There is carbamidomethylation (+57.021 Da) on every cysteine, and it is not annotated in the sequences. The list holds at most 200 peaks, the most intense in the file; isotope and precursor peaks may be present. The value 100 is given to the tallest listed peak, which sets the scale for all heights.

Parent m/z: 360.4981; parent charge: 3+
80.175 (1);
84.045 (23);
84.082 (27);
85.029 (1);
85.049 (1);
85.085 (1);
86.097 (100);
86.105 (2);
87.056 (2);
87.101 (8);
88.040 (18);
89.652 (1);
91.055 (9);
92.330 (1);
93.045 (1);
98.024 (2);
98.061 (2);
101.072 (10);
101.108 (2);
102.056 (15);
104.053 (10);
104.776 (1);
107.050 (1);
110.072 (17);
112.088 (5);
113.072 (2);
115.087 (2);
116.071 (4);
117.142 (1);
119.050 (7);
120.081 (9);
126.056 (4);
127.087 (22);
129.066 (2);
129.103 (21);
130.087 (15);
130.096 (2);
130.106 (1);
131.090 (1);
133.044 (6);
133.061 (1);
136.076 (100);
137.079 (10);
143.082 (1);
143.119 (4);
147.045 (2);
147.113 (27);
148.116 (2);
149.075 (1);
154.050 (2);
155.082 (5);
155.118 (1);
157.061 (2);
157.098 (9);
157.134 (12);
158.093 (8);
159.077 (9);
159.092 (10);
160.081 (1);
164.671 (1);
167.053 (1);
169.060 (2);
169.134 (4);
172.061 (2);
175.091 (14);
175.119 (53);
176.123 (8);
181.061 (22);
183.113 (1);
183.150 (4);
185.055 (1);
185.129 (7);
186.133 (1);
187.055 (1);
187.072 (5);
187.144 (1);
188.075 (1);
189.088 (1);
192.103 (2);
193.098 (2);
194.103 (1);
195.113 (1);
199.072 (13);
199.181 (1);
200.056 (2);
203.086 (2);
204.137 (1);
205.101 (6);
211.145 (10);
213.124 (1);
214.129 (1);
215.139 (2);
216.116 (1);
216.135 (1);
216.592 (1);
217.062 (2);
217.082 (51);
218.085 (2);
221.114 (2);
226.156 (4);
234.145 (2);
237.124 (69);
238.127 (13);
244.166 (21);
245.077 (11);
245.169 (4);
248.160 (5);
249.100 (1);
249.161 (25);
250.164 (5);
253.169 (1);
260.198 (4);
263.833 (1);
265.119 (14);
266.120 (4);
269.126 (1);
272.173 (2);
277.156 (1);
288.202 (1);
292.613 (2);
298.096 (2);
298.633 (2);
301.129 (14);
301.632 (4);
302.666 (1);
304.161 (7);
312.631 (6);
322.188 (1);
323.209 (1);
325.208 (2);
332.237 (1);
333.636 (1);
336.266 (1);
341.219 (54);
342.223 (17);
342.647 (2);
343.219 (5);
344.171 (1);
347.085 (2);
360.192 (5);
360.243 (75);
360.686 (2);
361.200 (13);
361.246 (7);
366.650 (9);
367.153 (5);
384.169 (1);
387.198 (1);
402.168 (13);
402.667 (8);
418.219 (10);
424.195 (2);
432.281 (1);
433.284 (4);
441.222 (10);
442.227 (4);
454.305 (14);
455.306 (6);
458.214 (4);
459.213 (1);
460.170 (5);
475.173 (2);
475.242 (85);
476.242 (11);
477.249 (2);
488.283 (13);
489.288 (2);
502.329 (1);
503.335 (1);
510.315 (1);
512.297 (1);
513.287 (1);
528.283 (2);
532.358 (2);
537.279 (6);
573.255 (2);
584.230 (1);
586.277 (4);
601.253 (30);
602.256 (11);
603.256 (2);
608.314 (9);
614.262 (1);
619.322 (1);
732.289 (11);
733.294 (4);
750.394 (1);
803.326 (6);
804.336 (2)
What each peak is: 175.119 (y1), 304.161 (y2), 441.222 (y3), 221.114 (y3++), 601.253 (y4), 301.129 (y4++), 732.289 (y5), 366.650 (y5++), 803.326 (y6), 402.168 (y6++), 277.156 (b2), 158.093 (y1-NH3), 424.195 (y3-NH3), 584.230 (y4-NH3), 292.613 (y4-NH3++), 249.161 (a2), 84.045 (immonium E-H2O), 86.097 (immonium L/I), 102.056 (immonium E), 104.053 (immonium M), 110.072 (immonium H), 112.088 (immonium R-NH3), 133.044 (immonium C(cam)), 136.076 (immonium Y), 85.049 (immonium E-H2O isotope), 87.101 (immonium L/I isotope), 137.079 (immonium Y isotope), 176.123 (y1 isotope), 250.164 (a2 isotope), 301.632 (y4++ isotope), 367.153 (y5++ isotope), 402.667 (y6++ isotope), 442.227 (y3 isotope), 602.256 (y4 isotope), 603.256 (y4 2nd isotope), 733.294 (y5 isotope), 804.336 (y6 isotope)
Potential peptides: {"YIAMCHER": "secure, 99%"}
Chemical formula: C45H70N14O13S2 | Monoisotopic mass: 1078.4688 Da | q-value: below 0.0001 | Protein match: DNA replication licensing factor MCM7 (Mcm7, Q61881) | Protein positions: 562-569 | Protein's organism: Mus musculus

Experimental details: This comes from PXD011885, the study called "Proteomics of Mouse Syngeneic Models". Organism: Mus musculus. Lysis in 100 mM sodium carbonate; 20,000 g pellet as membrane fraction solubilised in RIPA; FASP digestion with trypsin/LysC; nano-LC C18 EASY-Spray column on Q Exactive, label-free (LFQ). Sample details: strain: A20; tumor type: B cell lymphoma; extract: membrane-enriched fraction. Peptides were produced with trypsin as the protease. How were the spectra acquired? On Q Exactive, using HCD.